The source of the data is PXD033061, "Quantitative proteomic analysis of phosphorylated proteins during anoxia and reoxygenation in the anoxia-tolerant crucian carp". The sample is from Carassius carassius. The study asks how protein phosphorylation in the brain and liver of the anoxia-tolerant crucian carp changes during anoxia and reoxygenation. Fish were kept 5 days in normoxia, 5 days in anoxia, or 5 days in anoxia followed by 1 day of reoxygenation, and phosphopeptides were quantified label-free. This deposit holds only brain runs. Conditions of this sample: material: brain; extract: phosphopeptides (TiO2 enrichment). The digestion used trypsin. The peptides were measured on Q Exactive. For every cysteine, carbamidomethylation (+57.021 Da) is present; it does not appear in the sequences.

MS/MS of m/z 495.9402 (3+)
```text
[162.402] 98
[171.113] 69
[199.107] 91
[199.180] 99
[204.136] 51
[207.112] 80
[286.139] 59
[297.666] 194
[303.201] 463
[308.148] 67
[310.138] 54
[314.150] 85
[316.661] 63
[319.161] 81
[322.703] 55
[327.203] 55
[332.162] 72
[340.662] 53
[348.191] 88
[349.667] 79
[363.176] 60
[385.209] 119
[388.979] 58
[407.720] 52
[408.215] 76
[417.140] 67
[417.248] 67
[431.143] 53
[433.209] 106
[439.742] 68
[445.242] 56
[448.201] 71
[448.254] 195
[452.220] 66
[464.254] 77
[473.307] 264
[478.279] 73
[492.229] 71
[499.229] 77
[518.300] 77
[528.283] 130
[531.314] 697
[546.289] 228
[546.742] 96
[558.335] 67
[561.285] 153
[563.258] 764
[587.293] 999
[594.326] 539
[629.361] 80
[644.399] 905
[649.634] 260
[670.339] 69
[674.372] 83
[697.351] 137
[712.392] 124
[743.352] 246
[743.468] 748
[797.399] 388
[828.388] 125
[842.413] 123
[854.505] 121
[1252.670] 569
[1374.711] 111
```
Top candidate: HKDAYQVILDGVK - 99%
Mods: none
Molecular formula: C67H108N18O20
Calculated monoisotopic mass: 1484.7987 Da
Precursor mass error: +0.0 ppm
Cleavages seen: 6 of 12
Peak labels:
y3	303.201
y5	531.314
y6	644.399
y6++	322.703
y7	743.468
b4	452.220
b5++	308.148
b6	743.352
b7	842.413
y8-NH3	854.505
b3-H2O	363.176
internal LDG	286.139
internal LDGV	385.209